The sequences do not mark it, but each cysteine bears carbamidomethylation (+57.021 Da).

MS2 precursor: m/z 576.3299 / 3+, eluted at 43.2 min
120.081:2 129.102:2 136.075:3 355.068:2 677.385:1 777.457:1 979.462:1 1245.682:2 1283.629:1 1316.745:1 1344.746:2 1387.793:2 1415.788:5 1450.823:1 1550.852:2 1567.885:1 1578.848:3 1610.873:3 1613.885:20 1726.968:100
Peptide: VFRRYVEVGRVAYI (weak, 60%) / other (weak, 40%)
Fragment assignments:
m/z 120.081: imm F
m/z 136.075: imm Y
m/z 777.457: y7
m/z 1245.682: b10-NH3
m/z 1344.746: b11-NH3
m/z 1415.788: b12-NH3
m/z 1578.848: b13-NH3
m/z 1610.873: y13-NH3
m/z 1726.968: precursor

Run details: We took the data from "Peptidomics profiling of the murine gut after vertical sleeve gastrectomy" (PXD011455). The biological source of the sample is Mus musculus. Data were acquired on peptides that had not been treated with a protease. The instrument was Q Exactive.